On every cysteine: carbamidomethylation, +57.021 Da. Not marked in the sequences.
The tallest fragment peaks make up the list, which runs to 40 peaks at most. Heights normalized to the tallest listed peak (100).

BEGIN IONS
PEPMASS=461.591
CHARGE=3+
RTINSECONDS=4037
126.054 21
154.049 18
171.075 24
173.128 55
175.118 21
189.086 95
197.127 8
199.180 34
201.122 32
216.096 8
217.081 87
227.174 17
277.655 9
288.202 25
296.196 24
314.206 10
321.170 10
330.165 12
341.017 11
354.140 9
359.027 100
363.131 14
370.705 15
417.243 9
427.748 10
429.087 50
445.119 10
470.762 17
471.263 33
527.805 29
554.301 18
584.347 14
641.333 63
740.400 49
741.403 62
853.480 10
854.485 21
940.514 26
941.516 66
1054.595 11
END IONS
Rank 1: SEILSIVSHELR
Conf.: highly likely
Chemical formula: C60H103N17O20 | Calculated monoisotopic mass: 1381.7565 Da | Backbone bonds with an ion: 10 of 11 | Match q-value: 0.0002 | Precursor neutral mass: 1381.751 Da | Stretches of unproven order: S1-E2
Peak labels:
173.13	internal LS-28
175.12	y1
189.09	a2
199.18	internal IL-28
201.12	internal LS
217.08	b2
227.17	internal IL
277.66	y4^2
288.20	y2
296.20	internal ILS-18
314.21	internal ILS
321.17	y5^2
330.17	b3
354.14	internal SHE
370.71	y6^2
417.24	y3
470.76	y8^2
554.30	y4
641.33	y5
740.40	y6
853.48	y7
940.51	y8

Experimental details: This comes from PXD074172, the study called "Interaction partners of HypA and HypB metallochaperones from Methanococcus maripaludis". Taxonomy: Methanococcus maripaludis. Sample details: material: Strep-Tactin affinity-purified protein complexes. Cleaved with trypsin. The experiment used Orbitrap Fusion Lumos as its mass spectrometer.